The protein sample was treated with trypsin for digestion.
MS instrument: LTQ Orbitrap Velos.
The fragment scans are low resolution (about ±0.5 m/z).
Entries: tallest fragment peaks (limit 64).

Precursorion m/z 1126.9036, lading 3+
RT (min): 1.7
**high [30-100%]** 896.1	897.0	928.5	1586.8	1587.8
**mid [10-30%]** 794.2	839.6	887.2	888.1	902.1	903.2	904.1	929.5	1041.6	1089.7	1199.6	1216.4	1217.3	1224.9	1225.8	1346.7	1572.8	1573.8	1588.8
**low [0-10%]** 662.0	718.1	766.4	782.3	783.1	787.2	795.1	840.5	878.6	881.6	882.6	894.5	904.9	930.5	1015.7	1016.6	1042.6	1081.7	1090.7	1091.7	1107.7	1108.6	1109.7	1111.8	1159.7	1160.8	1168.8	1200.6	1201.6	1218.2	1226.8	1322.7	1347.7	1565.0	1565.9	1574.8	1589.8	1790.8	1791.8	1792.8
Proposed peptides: {"HHQTYVNNANAALENLP[+15.9949]EFASLPVEELITK": "about even"}
Identified fragments:
| m/z | ion |
|---|---|
| 766.4 | b6 |
| 782.3 | b14++ |
| 839.6 | b15++ |
| 896.1 | b16++ |
| 928.5 | y8 |
| 929.5 | y8 isotope |
| 1041.6 | y9 |
| 1042.6 | y9 isotope |
| 1199.6 | y11 |
| 1200.6 | y11 isotope |
| 1346.7 | y12 |
| 1790.8 | b16 |
| 1791.8 | b16 isotope |